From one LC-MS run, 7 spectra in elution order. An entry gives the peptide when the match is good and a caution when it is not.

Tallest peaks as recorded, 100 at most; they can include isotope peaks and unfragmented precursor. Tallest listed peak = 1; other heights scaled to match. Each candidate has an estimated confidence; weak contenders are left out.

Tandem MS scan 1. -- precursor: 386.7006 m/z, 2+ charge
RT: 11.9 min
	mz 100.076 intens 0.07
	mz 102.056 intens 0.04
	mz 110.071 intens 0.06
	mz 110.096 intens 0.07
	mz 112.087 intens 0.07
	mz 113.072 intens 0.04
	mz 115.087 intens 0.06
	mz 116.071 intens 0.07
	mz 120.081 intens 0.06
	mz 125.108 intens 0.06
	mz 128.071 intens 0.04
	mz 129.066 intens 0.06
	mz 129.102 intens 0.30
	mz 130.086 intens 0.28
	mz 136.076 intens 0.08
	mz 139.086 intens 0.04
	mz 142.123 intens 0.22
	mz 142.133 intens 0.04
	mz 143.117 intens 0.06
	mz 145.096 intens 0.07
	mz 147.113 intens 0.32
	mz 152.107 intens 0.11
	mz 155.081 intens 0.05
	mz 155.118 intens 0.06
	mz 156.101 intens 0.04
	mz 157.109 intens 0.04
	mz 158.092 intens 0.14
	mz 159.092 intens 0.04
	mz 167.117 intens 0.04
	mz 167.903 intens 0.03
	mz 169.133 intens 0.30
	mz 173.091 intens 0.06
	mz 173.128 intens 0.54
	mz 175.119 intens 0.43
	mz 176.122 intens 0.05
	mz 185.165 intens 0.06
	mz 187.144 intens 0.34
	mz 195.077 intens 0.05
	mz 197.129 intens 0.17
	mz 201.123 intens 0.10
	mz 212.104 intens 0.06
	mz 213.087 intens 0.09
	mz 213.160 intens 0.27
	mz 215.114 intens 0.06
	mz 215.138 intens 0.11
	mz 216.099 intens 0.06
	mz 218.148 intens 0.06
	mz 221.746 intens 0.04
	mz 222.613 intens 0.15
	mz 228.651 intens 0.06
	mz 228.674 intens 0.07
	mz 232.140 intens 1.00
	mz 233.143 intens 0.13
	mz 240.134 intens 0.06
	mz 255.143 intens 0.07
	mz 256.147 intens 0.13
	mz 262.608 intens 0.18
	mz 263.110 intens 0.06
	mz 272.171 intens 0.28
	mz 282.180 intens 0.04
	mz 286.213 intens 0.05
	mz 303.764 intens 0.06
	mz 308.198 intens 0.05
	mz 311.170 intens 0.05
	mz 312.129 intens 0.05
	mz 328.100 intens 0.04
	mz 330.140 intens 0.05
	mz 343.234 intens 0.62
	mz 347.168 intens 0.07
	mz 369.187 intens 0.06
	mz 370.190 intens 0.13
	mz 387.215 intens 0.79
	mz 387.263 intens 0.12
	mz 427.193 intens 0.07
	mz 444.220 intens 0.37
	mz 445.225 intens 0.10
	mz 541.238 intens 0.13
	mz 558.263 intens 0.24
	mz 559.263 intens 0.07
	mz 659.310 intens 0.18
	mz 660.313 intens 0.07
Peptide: TINDGPR, probability 40%
Precursor neutral mass: 771.387 Da
Annotated peaks:
m/z 175.119: y1
m/z 444.220: y4
m/z 187.144: a2
m/z 272.171: y2
m/z 558.263: y5
m/z 197.129: b2-H2O
m/z 222.613: y4++
m/z 158.092: y1-NH3
m/z 541.238: y5-NH3
m/z 215.138: b2
m/z 445.225: y4 isotope
m/z 559.263: y5 isotope
m/z 427.193: y4-NH3
m/z 112.087: immonium R-NH3
m/z 255.143: y2-NH3
m/z 311.170: b3-H2O
m/z 176.122: y1 isotope
m/z 157.109: y1-H2O

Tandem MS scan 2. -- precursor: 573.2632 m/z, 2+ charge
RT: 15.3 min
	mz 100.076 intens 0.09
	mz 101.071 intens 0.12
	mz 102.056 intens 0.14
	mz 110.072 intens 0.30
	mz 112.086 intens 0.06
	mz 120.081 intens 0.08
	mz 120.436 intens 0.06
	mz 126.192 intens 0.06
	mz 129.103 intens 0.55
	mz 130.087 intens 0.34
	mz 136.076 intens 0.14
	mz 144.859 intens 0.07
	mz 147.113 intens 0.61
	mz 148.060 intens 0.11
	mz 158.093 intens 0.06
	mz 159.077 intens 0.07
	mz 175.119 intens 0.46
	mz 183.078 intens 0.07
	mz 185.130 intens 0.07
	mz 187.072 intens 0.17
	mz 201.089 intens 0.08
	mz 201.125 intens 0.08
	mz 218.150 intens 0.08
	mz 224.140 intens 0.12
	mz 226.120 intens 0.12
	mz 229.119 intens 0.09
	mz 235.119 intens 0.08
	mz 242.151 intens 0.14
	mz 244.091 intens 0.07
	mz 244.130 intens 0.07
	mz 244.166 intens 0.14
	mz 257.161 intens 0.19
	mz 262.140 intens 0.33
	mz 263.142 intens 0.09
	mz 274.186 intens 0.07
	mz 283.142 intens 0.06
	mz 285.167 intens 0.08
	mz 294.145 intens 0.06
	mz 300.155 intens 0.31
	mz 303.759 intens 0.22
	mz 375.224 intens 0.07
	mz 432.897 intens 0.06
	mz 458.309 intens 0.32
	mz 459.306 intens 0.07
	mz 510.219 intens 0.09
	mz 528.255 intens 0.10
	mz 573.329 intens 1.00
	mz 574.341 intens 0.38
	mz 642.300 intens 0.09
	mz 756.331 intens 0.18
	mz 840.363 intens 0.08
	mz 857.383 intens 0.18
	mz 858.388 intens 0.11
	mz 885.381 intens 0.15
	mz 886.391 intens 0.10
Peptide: RQNENNELE, probability 85%
Modifications: none
Calculated monoisotopic mass: 1144.5109 Da
Precursor neutral mass: 1144.512 Da
Annotated peaks:
m/z 756.331: b6
m/z 857.383: a7
m/z 885.381: b7
m/z 102.056: immonium E
m/z 101.071: immonium Q
m/z 148.060: y1
m/z 858.388: a7 isotope
m/z 886.391: b7 isotope
m/z 528.255: b4
m/z 642.300: b5
m/z 285.167: b2
m/z 112.086: immonium R-NH3

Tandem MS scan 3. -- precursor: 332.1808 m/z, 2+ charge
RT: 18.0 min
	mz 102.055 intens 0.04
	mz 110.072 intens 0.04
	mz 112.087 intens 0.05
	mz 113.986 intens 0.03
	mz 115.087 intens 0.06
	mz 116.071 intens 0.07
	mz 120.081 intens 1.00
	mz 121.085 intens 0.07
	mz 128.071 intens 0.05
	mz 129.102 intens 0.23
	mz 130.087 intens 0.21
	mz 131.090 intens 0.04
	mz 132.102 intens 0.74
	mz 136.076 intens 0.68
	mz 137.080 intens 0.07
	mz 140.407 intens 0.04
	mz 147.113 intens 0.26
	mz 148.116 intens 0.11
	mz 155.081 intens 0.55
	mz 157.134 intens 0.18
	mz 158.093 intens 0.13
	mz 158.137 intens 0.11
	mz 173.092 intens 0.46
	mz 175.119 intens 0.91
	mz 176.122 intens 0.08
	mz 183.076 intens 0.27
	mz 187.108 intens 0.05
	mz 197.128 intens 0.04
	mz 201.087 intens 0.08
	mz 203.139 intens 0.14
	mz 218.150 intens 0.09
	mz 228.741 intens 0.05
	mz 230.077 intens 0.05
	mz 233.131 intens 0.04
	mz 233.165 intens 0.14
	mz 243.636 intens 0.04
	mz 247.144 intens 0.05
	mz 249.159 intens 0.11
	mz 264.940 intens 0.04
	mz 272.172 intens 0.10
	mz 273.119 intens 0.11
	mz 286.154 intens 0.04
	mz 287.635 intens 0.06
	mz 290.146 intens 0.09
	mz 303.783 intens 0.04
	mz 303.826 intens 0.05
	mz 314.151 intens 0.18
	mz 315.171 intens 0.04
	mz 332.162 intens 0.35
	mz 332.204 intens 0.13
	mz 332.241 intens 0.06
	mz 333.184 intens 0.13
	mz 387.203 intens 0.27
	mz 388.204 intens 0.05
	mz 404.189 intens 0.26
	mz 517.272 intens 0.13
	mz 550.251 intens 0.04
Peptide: unknown
Precursor neutral mass: 662.347 Da

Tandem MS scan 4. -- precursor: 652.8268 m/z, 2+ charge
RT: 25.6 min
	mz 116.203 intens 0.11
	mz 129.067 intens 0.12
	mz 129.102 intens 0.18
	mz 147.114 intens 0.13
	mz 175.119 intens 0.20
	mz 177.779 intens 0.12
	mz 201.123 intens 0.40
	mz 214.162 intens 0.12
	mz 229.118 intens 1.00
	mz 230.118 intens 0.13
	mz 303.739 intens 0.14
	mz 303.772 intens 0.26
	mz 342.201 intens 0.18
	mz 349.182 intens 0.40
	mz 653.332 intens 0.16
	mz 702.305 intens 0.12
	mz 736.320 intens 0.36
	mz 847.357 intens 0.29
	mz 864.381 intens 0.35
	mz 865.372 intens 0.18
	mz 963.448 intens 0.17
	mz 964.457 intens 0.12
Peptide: VELVQTNGDSSR, probability 95%
Modifications: none
Calculated monoisotopic mass: 1303.6368 Da
Precursor neutral mass: 1303.639 Da
Annotated peaks:
m/z 229.118: b2
m/z 349.182: y3
m/z 201.123: a2
m/z 736.320: y7
m/z 864.381: y8
m/z 847.357: y8-NH3
m/z 175.119: y1
m/z 342.201: b3
m/z 963.448: y9
m/z 964.457: y9 isotope

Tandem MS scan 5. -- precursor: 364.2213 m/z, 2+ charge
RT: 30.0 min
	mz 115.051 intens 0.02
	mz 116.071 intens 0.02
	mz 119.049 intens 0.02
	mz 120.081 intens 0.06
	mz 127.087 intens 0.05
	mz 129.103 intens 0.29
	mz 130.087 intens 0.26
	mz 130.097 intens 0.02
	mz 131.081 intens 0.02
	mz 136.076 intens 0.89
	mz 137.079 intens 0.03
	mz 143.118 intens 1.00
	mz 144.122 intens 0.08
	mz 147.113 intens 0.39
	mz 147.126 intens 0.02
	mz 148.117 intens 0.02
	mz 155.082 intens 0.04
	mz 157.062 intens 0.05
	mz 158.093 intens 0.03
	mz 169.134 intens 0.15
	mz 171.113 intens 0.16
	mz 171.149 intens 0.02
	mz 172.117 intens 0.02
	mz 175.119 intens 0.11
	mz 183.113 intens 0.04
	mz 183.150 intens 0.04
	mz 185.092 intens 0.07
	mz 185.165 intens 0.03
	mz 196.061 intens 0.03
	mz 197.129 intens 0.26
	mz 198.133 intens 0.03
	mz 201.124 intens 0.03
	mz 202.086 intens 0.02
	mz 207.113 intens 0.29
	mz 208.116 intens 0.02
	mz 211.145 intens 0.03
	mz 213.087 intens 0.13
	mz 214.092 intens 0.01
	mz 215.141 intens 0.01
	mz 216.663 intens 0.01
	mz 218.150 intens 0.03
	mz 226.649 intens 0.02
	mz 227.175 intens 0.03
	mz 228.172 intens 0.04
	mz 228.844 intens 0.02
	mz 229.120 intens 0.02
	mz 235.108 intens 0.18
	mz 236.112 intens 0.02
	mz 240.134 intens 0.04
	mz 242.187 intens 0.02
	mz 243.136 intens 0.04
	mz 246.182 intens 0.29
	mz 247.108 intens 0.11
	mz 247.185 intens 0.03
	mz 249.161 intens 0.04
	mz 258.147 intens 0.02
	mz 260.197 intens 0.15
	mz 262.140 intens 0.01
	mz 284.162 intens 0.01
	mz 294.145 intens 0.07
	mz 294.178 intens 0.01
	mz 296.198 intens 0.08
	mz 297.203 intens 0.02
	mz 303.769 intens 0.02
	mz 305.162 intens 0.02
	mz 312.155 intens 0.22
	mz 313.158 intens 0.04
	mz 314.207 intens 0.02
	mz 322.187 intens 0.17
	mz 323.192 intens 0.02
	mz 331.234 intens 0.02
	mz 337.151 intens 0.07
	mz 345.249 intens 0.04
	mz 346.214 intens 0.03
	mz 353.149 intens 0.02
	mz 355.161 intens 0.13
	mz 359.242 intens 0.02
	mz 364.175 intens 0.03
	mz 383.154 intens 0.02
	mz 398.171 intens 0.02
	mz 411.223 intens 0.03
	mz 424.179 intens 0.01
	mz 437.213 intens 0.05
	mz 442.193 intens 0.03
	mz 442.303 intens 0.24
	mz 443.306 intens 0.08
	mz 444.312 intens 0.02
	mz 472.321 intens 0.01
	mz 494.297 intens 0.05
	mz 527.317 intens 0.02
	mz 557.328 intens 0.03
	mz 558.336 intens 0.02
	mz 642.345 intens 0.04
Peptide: GLDPVVK, probability 75%
Precursor neutral mass: 726.428 Da
Annotated peaks:
m/z 143.118: a2
m/z 147.113: y1
m/z 246.182: y2
m/z 129.103: y1-H2O
m/z 130.087: y1-NH3
m/z 442.303: y4
m/z 312.155: int. DPV
m/z 171.113: b2
m/z 443.306: y4 isotope
m/z 296.198: int. PVV
m/z 144.122: a2 isotope
m/z 228.172: y2-H2O
m/z 345.249: y3
m/z 313.158: int. DPV isotope
m/z 557.328: y5
m/z 247.185: y2 isotope
m/z 411.223: int. DPVV
m/z 148.117: y1 isotope
m/z 558.336: y5 isotope
m/z 172.117: b2 isotope
m/z 258.147: a3
m/z 444.312: y4 2nd isotope
m/z 297.203: int. PVV isotope

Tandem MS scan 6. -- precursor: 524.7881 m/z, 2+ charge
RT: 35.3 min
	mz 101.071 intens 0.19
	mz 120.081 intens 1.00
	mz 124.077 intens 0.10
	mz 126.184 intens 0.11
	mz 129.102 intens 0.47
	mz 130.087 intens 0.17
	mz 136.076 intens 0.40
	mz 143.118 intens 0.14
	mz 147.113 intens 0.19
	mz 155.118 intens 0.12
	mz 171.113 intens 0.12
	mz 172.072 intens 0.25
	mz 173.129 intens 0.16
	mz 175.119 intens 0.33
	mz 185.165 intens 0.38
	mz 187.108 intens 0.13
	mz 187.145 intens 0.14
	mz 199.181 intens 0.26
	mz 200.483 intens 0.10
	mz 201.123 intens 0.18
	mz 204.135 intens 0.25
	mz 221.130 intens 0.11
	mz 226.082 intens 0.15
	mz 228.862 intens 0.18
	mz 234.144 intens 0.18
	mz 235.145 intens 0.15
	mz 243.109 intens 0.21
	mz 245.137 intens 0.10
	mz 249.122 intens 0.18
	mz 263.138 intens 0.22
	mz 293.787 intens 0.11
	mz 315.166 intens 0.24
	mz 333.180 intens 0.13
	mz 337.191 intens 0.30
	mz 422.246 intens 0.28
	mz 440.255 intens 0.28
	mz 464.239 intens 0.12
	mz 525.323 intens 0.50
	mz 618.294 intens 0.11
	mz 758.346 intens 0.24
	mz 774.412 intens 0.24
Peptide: not identified
Precursor neutral mass: 1047.562 Da

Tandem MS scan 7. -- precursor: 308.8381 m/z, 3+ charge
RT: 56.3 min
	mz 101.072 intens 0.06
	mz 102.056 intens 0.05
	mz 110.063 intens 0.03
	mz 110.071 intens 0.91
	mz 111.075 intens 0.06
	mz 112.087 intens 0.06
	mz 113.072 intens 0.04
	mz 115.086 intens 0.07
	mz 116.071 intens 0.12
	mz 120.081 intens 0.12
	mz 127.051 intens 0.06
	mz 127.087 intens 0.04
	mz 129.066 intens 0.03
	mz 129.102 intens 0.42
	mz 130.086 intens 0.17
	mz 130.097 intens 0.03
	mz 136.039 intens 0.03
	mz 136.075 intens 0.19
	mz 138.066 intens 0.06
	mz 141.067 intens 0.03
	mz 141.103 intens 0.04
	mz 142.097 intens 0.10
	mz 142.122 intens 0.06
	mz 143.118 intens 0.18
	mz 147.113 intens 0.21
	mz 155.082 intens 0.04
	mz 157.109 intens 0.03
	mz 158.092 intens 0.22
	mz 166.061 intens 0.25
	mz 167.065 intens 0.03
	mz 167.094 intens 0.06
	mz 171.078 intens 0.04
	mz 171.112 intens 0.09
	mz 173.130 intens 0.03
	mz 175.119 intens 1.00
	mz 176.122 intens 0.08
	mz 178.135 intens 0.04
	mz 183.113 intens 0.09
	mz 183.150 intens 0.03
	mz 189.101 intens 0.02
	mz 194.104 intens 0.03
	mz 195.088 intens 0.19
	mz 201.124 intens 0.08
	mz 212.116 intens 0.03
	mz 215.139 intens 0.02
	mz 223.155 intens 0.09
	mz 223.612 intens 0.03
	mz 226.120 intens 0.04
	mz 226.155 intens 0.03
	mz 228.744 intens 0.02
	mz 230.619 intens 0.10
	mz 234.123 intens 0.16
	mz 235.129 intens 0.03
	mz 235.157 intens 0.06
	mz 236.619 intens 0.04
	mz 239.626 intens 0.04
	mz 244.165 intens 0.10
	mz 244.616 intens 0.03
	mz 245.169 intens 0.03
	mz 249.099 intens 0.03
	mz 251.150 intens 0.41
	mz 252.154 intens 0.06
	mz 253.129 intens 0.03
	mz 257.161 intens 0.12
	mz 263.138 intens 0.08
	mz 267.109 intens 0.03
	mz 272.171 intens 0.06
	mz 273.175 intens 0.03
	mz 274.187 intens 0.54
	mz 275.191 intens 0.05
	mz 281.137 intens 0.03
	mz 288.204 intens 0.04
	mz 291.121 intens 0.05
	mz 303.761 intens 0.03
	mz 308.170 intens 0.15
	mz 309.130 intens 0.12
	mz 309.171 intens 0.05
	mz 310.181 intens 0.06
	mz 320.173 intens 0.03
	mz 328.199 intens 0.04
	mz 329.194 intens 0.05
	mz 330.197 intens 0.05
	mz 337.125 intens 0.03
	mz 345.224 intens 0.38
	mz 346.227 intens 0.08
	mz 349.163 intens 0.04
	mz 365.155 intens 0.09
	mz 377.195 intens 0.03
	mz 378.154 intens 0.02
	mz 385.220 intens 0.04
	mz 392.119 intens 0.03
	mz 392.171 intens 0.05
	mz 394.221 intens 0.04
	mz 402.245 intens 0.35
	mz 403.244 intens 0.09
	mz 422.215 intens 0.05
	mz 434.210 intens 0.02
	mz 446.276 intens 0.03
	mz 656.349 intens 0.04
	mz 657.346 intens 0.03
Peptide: unassigned
Precursor neutral mass: 923.492 Da

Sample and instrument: Sample organism: Drosophila melanogaster. Recorded for this sample: extract: affinity pull-down. Enzyme used for proteolysis: trypsin. Spectra were recorded on Q Exactive using HCD fragmentation.